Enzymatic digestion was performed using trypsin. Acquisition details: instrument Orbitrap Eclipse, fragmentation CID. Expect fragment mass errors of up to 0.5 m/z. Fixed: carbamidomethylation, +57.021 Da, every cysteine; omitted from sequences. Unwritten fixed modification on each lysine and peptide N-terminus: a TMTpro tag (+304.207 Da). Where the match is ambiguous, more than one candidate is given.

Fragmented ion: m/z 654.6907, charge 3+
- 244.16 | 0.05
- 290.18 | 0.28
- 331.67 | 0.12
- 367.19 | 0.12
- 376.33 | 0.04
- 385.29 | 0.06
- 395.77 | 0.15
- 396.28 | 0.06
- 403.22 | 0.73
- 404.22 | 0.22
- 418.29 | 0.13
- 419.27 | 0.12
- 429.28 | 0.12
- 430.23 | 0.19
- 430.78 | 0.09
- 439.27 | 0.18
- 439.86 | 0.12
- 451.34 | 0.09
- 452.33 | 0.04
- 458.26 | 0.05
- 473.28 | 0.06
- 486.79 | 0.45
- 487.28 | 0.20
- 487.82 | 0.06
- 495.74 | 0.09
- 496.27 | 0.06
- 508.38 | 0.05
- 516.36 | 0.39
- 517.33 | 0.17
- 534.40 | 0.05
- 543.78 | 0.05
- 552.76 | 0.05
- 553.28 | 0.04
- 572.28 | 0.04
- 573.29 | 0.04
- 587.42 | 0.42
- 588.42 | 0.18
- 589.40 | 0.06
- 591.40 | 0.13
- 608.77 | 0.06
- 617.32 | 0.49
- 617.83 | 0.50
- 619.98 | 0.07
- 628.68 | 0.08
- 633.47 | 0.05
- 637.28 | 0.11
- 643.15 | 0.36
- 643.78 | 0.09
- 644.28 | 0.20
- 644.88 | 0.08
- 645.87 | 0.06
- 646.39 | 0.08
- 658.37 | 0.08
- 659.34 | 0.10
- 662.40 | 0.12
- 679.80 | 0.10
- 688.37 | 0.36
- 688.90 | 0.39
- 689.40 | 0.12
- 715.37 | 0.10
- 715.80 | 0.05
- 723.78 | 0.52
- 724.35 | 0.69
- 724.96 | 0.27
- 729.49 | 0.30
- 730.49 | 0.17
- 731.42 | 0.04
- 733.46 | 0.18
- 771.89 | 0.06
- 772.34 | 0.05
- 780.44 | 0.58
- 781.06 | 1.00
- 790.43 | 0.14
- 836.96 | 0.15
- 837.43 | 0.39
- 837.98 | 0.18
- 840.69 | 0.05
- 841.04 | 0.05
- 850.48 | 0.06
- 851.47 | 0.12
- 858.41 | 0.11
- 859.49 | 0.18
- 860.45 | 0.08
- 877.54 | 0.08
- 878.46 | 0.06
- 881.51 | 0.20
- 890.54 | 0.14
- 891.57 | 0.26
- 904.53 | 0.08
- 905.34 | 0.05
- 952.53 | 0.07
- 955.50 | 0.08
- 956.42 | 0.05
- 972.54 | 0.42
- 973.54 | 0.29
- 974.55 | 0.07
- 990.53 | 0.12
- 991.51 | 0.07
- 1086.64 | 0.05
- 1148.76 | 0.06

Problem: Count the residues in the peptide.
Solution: Its length is 17 residues.

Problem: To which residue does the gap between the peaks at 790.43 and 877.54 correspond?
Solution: Observed difference: 87.11. Matching residue: serine (S). Residue mass: 87.03.

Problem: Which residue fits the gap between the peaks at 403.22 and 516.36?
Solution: The difference is 113.14, which corresponds to leucine or isoleucine (L/I), residue mass 113.08.

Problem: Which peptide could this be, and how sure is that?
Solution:
1) ASQAAGSLNEAAAILDR (prob. 0.99)

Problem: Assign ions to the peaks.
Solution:
290.18,y(2)
376.33,b(1)
385.29,y(3)-H2O
403.22,y(3)
404.22,y(3) 13C
486.79,y(9)^2
495.74,b(8)^2
516.36,y(4)
517.33,y(4) 13C
587.42,y(5)
588.42,y(5) 13C
591.40,b(3)
617.32,b(10)^2
658.37,y(6)
662.40,b(4)
688.37,b(12)^2
724.35,b(13)^2
729.49,y(7)
730.49,y(7) 13C
733.46,b(5)
780.44,b(14)^2
790.43,b(6)
837.43,b(15)^2
858.41,y(8)
859.49,b(7)-H2O
877.54,b(7)
878.46,b(7) 13C
955.50,y(9)-NH3
956.42,y(9)-NH3 13C
972.54,y(9)
973.54,y(9) 13C
990.53,b(8)
991.51,b(8) 13C
1086.64,b(9)-H2O

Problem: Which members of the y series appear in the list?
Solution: y2, y3, y4, y5, y6, y7, y8 and y9.

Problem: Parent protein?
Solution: Putative transcriptional regulator (KY5_6974c, A0A291QK90), residues 416 to 432.